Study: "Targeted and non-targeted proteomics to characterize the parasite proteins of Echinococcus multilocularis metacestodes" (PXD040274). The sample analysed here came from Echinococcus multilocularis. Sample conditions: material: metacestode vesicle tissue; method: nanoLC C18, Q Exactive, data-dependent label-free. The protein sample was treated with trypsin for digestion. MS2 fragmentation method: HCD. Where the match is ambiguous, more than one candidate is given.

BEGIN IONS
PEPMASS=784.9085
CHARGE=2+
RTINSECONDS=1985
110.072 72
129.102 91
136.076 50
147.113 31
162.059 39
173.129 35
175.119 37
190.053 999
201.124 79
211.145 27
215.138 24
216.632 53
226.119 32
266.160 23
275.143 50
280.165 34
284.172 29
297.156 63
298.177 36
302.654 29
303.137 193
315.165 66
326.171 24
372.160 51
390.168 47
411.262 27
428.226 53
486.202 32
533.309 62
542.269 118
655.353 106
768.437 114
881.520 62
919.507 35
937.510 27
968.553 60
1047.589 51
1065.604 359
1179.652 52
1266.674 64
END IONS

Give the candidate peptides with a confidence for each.
(ac)-M(ox)ISNPSLLLNSGHK (confidence 0.99)

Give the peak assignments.
b1: 190.053
y10: 1065.604
b2: 303.137
y5: 542.269
y7: 768.437
y6: 655.353
y1-H2O: 129.102
internal-IS: 201.124
H immonium: 110.072
internal-ISN: 315.165
y12: 1266.674
internal-ISN-H2O: 297.156
y10++: 533.309
y8: 881.520
y9: 968.553
y4: 428.226
y11: 1179.652
y10-H2O: 1047.589
b3-H2O: 372.160
a2: 275.143
b3: 390.168
a1: 162.059
internal-PSL: 298.177
internal-IS-CO: 173.129
internal-PSL-H2O: 280.165
b4-H2O: 486.202
y1: 147.113
y2: 284.172
internal-PSLL: 411.262
b3-CH4SO: 326.171
y2-H2O: 266.160

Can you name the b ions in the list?
b1, b2 and b3.

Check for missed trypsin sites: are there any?
No site was missed.

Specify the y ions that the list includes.
y1, y2, y4, y5, y6, y7, y8, y9, y10, y11 and y12.